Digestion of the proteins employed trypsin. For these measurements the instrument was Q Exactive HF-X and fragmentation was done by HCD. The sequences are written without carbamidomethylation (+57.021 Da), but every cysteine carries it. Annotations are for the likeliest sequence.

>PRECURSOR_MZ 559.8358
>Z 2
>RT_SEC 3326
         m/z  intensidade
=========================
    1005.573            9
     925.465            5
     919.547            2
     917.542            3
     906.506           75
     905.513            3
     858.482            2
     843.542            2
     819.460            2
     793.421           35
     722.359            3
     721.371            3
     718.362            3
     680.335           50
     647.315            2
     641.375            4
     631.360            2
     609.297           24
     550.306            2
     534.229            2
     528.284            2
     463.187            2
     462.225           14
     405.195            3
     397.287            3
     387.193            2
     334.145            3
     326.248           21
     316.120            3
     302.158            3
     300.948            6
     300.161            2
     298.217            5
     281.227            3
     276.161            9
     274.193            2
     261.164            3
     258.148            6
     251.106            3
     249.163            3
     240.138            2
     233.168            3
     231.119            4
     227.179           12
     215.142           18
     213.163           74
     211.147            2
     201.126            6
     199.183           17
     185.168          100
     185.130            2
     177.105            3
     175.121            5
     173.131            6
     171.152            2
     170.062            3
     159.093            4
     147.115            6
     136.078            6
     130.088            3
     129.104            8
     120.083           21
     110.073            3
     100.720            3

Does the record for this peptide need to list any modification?
Nope.

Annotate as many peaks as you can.
- 120.083: imm. F
- 129.104: y1-H2O
- 130.088: y1-NH3
- 147.115: y1
- 185.130: int LA
- 185.168: a2
- 199.183: int LL-CO
- 213.163: b2
- 227.179: int LL
- 258.148: y2-H2O
- 276.161: y2
- 298.217: int LLA
- 316.120: int GEE
- 326.248: b3
- 334.145: int FGE
- 387.193: y3-H2O
- 397.287: int VLLA
- 462.225: y4
- 463.187: int FGEE
- 609.297: y5
- 680.335: y6
- 793.421: y7
- 906.506: y8
- 1005.573: y9

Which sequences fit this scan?
IVLLAFGEEK (confidence 0.99)

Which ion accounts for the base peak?
The ion a2 accounts for m/z 185.168: the first 2 residues (IV), charge 1+, minus CO.